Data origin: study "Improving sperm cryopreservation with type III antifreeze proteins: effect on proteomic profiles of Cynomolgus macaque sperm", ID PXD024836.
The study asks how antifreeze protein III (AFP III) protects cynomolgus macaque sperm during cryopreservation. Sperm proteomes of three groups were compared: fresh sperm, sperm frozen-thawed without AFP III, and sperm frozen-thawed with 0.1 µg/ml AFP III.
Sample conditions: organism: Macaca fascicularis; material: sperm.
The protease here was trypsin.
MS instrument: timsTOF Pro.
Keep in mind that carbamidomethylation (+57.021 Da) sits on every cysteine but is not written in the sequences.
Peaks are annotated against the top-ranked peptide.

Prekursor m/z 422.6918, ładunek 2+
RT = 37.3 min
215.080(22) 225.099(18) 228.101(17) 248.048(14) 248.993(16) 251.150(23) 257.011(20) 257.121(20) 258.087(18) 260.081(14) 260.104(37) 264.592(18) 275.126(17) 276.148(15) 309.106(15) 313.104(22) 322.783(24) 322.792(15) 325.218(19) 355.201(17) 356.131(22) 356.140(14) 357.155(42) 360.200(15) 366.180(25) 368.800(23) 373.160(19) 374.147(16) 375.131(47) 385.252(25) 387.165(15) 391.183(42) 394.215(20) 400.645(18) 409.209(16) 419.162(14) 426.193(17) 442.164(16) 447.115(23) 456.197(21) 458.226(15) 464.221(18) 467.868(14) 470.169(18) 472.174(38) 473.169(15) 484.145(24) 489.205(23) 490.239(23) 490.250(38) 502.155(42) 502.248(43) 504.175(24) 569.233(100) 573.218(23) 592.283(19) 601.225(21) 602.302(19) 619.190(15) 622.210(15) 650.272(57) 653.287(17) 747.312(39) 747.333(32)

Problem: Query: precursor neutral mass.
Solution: The m/z less the proton mass (1.00728), all multiplied by 2, is 843.369 Da.

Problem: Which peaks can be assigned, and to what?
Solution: y3 = 391.183, y4 = 490.250, b5 = 569.233, y5 = 650.272, y6 = 747.333

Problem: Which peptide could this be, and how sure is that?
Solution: PPCVDEK
Posterior probability: 98%